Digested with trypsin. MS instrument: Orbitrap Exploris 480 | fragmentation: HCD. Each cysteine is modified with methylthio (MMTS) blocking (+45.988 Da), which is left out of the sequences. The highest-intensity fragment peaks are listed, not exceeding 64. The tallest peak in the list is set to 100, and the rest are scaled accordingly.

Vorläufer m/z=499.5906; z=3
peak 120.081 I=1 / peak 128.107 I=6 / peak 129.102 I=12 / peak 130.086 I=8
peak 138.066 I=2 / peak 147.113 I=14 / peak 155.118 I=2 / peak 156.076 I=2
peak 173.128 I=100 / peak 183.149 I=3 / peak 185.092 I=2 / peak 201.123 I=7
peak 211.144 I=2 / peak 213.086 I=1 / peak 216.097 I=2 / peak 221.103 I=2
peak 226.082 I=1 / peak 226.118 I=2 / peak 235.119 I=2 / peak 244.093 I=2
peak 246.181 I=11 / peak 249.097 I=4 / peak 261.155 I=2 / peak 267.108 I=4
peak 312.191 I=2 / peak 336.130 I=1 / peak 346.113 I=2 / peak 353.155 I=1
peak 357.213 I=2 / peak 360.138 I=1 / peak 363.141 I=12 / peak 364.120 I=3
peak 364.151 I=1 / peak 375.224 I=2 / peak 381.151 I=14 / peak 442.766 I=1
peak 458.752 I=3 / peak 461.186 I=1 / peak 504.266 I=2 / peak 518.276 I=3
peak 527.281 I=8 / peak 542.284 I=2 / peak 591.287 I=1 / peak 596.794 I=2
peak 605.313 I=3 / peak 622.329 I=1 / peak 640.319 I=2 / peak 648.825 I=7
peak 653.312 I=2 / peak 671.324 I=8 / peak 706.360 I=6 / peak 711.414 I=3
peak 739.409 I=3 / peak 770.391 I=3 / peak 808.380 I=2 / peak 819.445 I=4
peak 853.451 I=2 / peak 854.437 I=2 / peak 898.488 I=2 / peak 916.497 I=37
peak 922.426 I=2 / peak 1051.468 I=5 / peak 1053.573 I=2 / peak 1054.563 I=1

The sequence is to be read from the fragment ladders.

The precursor is at m/z 499.5906, its charge is 3+, and its neutral mass is 1495.750 Da.

y series, C-terminal residue first, counted from water plus a proton (19.018):
y1 147.113: +128.095 = K
y2 246.181: +99.068 = V
y3 375.224: +129.043 = E
y4 504.266: +129.042 = E
y5 605.313: +101.047 = T
y6 706.360: +101.047 = T
y7 819.445: +113.085 = L/I
y8 916.497: +97.052 = P
The whole peptide (MH+) lies 580.26 above the last y ion, matching a gap, not read here

Reading, N- to C-terminus: (580.26 Da)PLTTEEVK (unresolved stretches are given as masses). Each L may be isoleucine.

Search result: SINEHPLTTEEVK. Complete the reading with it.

SINEH accounts for the 580.26 gap (calc. 580.261).
Whole peptide: calculated 1495.752 Da, measured 1495.750.

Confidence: very strong
Peaks accounted for:
- y1-H2O, 129.102
- y1-NH3, 130.086
- y1, 147.113
- a2, 173.128
- int. PL-CO, 183.149
- b2, 201.123
- int. PL, 211.144
- int. NE-CO, 216.097
- int. NE-H2O, 226.082
- int. HP, 235.119
- int. NE, 244.093
- y2, 246.181
- int. EH-H2O, 249.097
- int. EH, 267.108
- int. PLT, 312.191
- y3-H2O, 357.213
- int. TEE, 360.138
- int. NEH-H2O, 363.141
- y3, 375.224
- int. NEH, 381.151
- y8 2+, 458.752
- int. TTEE, 461.186
- y4, 504.266
- y9-H2O 2+, 518.276
- y9 2+, 527.281
- int. PLTTE, 542.284
- y5, 605.313
- y11 2+, 648.825
- int. PLTTEE, 671.324
- y6, 706.360
- y7, 819.445
- y8-H2O, 898.488
- y8, 916.497